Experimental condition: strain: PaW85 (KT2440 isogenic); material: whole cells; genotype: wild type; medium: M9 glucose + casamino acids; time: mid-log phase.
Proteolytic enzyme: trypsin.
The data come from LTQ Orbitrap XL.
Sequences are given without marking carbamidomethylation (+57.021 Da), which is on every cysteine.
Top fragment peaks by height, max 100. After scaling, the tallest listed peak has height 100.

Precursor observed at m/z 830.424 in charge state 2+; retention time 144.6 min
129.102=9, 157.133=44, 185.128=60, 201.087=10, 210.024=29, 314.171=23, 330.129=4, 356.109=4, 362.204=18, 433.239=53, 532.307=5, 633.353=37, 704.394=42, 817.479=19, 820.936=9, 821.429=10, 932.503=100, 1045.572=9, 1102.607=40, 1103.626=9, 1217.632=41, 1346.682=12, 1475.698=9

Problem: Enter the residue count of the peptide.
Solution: Length: 17 residues.

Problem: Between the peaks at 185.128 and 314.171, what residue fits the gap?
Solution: The distance between the peaks is 129.043, which fits the residue mass of glutamate (E), 129.043.

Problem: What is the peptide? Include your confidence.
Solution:
1) LAEEN(+0.98)GIDLATVAGTGK 99%

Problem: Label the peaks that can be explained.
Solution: y10 (932.503); b2 (185.128); y5 (433.239); a2 (157.133); y8 (704.394); y13 (1217.632); y12 (1102.607); y7 (633.353); b3 (314.171); y9 (817.479); y4 (362.204); y14 (1346.682); internal AE (201.087); p-18^2 (821.429); y11 (1045.572); y15 (1475.698); y1-18 (129.102); y6 (532.307); internal AEE (330.129)

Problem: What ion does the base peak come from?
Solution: The signal at m/z 932.503 is annotated y10: the last 10 residues (DLATVAGTGK), charge 1+.

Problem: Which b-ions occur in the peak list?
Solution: b2 and b3.

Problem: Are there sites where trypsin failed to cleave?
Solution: There are none.